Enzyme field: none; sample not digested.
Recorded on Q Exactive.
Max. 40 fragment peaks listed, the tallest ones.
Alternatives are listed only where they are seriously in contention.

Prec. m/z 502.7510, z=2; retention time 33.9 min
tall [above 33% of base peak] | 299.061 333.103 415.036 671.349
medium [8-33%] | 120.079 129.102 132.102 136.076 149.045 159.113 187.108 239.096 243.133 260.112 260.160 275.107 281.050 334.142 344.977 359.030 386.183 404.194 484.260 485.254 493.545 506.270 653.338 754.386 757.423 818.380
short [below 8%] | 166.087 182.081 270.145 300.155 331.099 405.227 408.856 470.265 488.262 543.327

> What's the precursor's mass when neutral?
Subtract 1.00728 from the m/z and multiply the result by 2: 1003.487 Da.

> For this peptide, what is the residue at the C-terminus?
F, phenylalanine.

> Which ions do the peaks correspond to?
166.09 y1, 404.19 y3, 671.35 y6, 818.38 y7, 187.11 b2, 334.14 b3, 386.18 y3-18, 485.25 y4-18, 243.13 y4-18^2+, 653.34 y6-18, 754.39 y7-64, 270.15 b3-64, 159.11 a2, 405.23 internal PAVH, 506.27 internal PAVHT, 120.08 immonium F

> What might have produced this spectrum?
SVM[Oxidation]PAVHTF
Posterior probability: 98%
Could also be: -

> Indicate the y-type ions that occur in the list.
y1, y3, y6 and y7.